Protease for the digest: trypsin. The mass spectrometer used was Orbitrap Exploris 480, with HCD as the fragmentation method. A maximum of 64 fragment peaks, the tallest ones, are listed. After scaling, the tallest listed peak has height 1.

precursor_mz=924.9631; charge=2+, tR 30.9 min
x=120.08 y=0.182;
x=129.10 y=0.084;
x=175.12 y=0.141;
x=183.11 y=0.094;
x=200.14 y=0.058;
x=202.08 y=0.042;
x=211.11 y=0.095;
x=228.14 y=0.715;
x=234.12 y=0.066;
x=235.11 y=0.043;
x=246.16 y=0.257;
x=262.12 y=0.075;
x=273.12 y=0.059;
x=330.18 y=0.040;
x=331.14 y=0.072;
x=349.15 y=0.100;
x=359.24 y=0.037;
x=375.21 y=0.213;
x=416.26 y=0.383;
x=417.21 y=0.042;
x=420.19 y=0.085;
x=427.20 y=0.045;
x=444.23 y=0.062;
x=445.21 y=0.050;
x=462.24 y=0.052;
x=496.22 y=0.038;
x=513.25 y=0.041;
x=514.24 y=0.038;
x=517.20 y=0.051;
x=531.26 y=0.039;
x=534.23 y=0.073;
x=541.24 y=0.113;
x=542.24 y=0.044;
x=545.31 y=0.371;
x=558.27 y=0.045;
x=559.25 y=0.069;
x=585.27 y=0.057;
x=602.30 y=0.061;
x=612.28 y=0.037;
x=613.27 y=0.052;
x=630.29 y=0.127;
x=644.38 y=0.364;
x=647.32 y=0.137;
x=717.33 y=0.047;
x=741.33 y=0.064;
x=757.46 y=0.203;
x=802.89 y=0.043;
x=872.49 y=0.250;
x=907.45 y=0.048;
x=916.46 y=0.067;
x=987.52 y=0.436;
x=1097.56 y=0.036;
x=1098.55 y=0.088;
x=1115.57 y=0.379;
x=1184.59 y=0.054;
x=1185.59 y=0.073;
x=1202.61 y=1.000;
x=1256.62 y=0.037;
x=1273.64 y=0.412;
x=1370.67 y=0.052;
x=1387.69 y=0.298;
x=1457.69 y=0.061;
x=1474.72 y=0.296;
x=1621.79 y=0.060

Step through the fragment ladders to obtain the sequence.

The uncharged mass of the precursor at m/z 924.9631 (2+) is 1847.912 Da.

y ladder, starting at 19.018 for water plus a proton, read from the C-terminus:
y1 175.12: +156.10 = R
y2 246.16: +71.04 = A
y3 359.24: +113.08 = L/I
y4 416.26: +57.02 = G
y5 545.31: +129.05 = E
y6 644.38: +99.07 = V
y7 757.46: +113.08 = L/I
y8 872.49: +115.03 = D
y9 987.52: +115.03 = D
y10 1115.57: +128.05 = Q
y11 1202.61: +87.04 = S
y12 1273.64: +71.03 = A
y13 1387.69: +114.05 = N
y14 1474.72: +87.03 = S
y15 1621.79: +147.07 = F
Taking the last y ion from MH+ leaves 227.13 = a gap that may be A + R, or L/I + N, or Q + V (this step gives no order)

In the b series, reading runs from the N-terminus and begins at a proton (1.007):
b2 228.14: +227.13 = a gap that may be A + R, or L/I + N, or Q + V (this step gives no order)
b3 375.21: +147.07 = F
b4 462.24: +87.03 = S
b6 647.32: +185.08 = a gap that may be A + N, or G + Q (this step gives no order)

Sequence with mass gaps: [227.13]FSNASQDDLVEGLAR. L stands for leucine or isoleucine, which have the same mass.

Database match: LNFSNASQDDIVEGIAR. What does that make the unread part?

LN weighs 227.127, for the gap of 227.13.
Its calculated mass is 1847.901 Da, and the precursor gives 1847.912.

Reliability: 99%
Fragment annotation: 120.08 is imm. F, 175.12 is y1, 200.14 is a2, 202.08 is SN internal, 211.11 is b2-17, 228.14 is b2, 234.12 is NF-28 internal, 235.11 is FS internal, 246.16 is y2, 262.12 is NF internal, 273.12 is SNA internal, 331.14 is NFS-18 internal, 349.15 is NFS internal, 359.24 is y3, 375.21 is b3, 416.26 is y4, 420.19 is FSNA internal, 444.23 is b4-18, 445.21 is b4-17, 462.24 is b4, 545.31 is y5, 558.27 is b5-18, 559.25 is b5-17, 630.29 is b6-17, 644.38 is y6, 647.32 is b6, 717.33 is b7-17, 757.46 is y7, 802.89 is y15-17^2, 872.49 is y8, 987.52 is y9, 1097.56 is y10-18, 1098.55 is y10-17, 1115.57 is y10, 1184.59 is y11-18, 1185.59 is y11-17, 1202.61 is y11, 1256.62 is y12-17, 1273.64 is y12, 1370.67 is y13-17, 1387.69 is y13, 1457.69 is y14-17, 1474.72 is y14, 1621.79 is y15